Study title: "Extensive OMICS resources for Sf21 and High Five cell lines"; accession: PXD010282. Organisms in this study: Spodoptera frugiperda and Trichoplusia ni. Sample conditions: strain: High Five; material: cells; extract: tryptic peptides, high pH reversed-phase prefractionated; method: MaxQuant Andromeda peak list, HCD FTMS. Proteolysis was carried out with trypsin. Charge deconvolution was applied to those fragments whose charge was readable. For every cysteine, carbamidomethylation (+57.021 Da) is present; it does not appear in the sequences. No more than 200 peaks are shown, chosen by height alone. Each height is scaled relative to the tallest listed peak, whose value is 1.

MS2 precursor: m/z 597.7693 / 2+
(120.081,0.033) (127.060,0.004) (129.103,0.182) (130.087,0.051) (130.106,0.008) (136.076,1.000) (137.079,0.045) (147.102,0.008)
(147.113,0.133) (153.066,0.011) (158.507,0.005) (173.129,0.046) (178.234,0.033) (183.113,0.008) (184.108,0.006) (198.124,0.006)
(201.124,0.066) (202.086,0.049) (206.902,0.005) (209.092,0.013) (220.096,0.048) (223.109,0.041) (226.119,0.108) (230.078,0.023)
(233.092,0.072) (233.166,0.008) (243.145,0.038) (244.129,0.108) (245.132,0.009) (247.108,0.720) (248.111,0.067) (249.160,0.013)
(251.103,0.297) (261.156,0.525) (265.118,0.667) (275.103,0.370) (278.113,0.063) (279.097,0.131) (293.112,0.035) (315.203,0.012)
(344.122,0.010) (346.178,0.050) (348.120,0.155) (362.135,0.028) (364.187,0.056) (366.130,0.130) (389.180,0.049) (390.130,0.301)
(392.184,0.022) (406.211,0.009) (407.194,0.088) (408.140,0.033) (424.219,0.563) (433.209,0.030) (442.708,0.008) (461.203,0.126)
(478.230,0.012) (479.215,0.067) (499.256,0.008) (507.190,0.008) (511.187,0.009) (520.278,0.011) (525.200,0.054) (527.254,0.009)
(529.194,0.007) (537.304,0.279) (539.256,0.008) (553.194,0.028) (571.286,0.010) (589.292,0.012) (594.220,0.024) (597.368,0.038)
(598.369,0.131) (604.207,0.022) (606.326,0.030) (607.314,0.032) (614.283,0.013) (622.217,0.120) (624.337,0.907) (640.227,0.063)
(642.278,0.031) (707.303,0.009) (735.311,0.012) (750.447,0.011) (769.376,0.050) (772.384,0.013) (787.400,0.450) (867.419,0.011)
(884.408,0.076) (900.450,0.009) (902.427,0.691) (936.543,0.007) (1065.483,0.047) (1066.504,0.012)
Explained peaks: 147.113 y1 +K; 261.156 y2 +N; 424.219 y3 +Y; 537.304 y4 +L; 624.337 y5 +S; 787.400 y6 +Y; 902.427 y7 +D; 1065.483 y8 +Y; 293.112 b2 +EY; 408.140 b3 +D; 129.103 y1-18; 130.087 y1-17; 243.145 y2-18; 244.129 y2-17; 406.211 y3-18; 407.194 y3-17; 520.278 y4-17; 606.326 y5-18; 607.314 y5-17; 884.408 y7-18; 442.708 y7-18^2; 275.103 b2-18; 390.130 b3-18; 553.194 b4-18; 640.227 b5-18; 265.118 a2; 173.129 internal SL-28; 183.113 internal SL-18; 201.124 internal SL; 223.109 internal YS-28; 233.092 internal YS-18; 251.103 internal YS; 278.113 internal YN; 279.097 internal YD; 346.178 internal YSL-18; 348.120 internal DYS-18; 364.187 internal YSL; 366.130 internal DYS; 478.230 internal SLYN; 479.215 internal DYSL; 527.254 internal YSLY; 529.194 internal YDYS; 136.076 Y immonium; 130.106 y1-18 isotope; 137.079 Y immonium isotope; 245.132 y2-17 isotope
Best match: EYDYSLYNK
ID confidence: 0.99
PTMs: none; Formula: C55H75N11O19; Precursor mass error: -0.0 ppm; Explained intensity: 80%; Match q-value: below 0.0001; Stretches of unproven order: none